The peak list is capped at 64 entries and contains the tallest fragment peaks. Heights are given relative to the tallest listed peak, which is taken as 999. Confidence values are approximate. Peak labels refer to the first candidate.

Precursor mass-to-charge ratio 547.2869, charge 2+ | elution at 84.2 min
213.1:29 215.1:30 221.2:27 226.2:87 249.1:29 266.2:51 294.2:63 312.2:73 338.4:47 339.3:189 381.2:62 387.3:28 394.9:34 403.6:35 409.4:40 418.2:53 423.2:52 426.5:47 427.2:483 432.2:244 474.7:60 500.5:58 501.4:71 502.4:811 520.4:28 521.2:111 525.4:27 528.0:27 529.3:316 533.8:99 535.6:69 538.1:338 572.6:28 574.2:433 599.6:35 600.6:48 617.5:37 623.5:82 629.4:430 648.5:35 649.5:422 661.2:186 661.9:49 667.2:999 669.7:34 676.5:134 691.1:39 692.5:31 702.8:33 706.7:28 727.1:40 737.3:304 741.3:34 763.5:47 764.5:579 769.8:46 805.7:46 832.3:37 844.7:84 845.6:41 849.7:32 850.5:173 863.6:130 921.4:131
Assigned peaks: y2 at 226.2; y3 at 339.3; y4 at 502.4; y5 at 649.5; y6 at 764.5; y7 at 863.6; y7^2 at 432.2; b2-H2O at 213.1; b3-H2O at 312.2; b4-H2O at 427.2; b5-H2O at 574.2; b6-H2O at 737.3; b7-H2O at 850.5; b8-H2O at 921.4; prec-H2O^2 at 538.1
Match: ETVDFYLAK(+8.01) 99%
Mods: a heavy SILAC label on K9 | Chemical formula: C45[13C]6H76N8[15N]2O16 | Calculated mass: 1092.5583 Da | Mass error: +0.9 ppm | Backbone bonds with an ion: 6 of 8

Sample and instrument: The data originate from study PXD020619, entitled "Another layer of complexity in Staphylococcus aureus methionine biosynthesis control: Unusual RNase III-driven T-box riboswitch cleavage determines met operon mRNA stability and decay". The biological source of the sample is Staphylococcus aureus subsp. aureus str. Newman. Proteins were proteolysed with trypsin. Fragmentation: CID. Low-resolution MS/MS; allow 0.5 m/z on fragment masses.